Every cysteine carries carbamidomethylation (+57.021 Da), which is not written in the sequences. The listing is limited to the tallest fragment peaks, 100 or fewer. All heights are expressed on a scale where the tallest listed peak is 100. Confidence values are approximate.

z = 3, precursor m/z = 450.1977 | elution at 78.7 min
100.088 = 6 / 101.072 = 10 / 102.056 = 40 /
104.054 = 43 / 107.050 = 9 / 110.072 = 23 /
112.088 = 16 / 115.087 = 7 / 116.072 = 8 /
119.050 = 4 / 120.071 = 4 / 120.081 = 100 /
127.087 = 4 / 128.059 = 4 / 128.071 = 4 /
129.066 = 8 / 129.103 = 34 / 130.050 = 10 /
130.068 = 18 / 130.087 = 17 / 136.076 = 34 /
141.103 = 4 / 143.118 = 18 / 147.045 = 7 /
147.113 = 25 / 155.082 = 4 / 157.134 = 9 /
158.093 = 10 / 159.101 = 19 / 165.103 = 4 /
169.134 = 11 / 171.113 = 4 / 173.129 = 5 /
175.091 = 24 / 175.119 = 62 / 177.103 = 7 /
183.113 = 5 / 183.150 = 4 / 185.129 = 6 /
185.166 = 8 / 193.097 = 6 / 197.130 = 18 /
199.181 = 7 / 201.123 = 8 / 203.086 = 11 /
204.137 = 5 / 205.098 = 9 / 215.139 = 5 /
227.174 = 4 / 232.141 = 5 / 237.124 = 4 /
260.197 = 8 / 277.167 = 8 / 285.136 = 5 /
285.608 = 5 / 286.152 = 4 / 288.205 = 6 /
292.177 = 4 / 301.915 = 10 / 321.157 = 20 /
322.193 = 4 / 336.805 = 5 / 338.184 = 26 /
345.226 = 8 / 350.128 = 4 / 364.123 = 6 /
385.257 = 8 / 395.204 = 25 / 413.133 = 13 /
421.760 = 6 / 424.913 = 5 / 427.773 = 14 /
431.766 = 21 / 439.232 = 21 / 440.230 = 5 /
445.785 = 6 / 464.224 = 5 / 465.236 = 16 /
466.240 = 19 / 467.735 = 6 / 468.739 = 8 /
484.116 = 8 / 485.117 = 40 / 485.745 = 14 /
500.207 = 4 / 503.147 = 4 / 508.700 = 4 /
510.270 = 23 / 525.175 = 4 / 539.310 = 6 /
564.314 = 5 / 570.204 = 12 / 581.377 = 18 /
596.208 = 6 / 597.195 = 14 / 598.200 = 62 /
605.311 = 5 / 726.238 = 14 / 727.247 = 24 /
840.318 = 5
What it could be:
1. MALDIEIATYR with an iron(III) ion in place of three protons (+52.911 Da); the site is not settled | 90%
Peak annotations:
m/z 102.056: immonium E
m/z 104.054: immonium M
m/z 112.088: immonium R-17
m/z 136.076: immonium Y
m/z 158.093: y(1)-17
m/z 175.091: a(2)
m/z 175.119: y(1)
m/z 203.086: b(2)
m/z 321.157: y(2)-17
m/z 338.184: y(2)
m/z 439.232: y(3)
m/z 508.700: y(8)-17(2+)
m/z 510.270: y(4)
m/z 597.195: b(5)
m/z 726.238: b(6)

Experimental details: Organism(s): Homo sapiens. Experimental condition: time: 1 h; method: label-free. The sample was digested using trypsin. Fragmented by HCD.